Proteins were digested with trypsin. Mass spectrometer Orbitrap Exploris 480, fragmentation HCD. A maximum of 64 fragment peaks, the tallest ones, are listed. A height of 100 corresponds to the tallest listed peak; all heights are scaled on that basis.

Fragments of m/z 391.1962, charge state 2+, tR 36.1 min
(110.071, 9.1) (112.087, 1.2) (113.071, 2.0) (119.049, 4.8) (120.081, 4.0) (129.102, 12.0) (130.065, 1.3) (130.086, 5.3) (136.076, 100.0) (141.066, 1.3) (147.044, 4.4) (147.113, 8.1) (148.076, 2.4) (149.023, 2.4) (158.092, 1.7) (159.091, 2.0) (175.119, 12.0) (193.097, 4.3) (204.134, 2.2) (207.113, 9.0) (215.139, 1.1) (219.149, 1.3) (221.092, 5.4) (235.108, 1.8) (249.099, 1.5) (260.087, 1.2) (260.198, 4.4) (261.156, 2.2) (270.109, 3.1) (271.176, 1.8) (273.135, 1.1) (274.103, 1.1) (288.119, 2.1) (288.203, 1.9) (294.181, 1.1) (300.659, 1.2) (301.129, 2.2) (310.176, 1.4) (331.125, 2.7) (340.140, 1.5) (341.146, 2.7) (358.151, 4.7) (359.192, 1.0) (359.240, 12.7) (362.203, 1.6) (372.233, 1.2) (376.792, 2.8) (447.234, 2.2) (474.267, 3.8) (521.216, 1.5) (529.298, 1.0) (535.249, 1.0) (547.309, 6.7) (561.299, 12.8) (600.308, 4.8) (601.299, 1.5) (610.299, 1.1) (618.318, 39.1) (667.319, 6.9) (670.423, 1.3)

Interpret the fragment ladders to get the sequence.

The precursor at m/z 391.1962, charge 2+, has a neutral mass of 780.378 Da.

Reading from the C-terminal end, the y series starts at water plus a proton (19.018):
y1 175.119: +156.101 = R
y2 288.203: +113.084 = L/I
y3 359.240: +71.037 = A
y4 474.267: +115.027 = D
y5 561.299: +87.032 = S
y6 618.318: +57.019 = G
Mass difference, last y ion to MH+: 163.07 = Y

The spectrum is assigned to YGSDAIR, calculated mass 780.377 Da. Note that the steps do not separate L from I.

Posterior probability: 99%
Annotated peaks: 112.087: immonium R-NH3, 136.076: immonium Y, 158.092: y1-NH3, 175.119: y1, 193.097: a2, 221.092: b2, 260.087: internal GSD, 271.176: y2-NH3, 274.103: internal SDA, 288.203: y2, 300.659: y6-H2O++, 331.125: internal GSDA, 359.240: y3, 474.267: y4, 561.299: y5, 600.308: y6-H2O, 601.299: y6-NH3, 618.318: y6